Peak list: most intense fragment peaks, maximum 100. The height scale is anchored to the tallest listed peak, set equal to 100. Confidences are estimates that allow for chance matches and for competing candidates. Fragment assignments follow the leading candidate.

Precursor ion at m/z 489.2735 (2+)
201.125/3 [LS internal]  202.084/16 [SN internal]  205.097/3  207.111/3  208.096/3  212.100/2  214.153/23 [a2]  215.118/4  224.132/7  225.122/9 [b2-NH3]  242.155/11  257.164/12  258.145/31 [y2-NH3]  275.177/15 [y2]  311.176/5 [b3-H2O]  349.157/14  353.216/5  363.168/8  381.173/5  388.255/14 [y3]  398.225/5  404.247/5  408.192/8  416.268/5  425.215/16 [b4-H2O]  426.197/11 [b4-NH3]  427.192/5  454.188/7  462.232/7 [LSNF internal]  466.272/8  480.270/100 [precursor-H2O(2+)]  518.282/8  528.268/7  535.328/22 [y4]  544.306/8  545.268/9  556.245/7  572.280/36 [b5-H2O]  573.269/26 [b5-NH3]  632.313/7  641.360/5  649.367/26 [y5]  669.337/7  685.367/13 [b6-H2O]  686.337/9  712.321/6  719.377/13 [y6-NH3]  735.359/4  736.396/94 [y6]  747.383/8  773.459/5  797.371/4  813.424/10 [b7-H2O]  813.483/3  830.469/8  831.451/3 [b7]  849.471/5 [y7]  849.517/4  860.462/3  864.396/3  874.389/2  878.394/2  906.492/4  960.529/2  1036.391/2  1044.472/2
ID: QLSNFLQK
P(correct): 0.99
PTMs: none
Calculated monoisotopic mass: 976.5342 Da
Intensity explained: 67%
Cleavages seen: 7 of 7
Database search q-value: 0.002
Neutral mass: 976.532 Da

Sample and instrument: The sample analysed here came from Oncorhynchus mykiss. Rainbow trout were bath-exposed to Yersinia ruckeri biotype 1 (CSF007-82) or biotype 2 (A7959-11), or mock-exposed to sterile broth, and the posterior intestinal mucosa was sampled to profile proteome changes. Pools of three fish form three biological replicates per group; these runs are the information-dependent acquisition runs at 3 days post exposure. Sample details: material: posterior intestinal mucosa; treatment: Yersinia ruckeri biotype 2 (A7959-11) bath exposure; time: 3 days post exposure; extract: FASP tryptic digest. enzyme=trypsin. Instrument: TripleTOF 5600.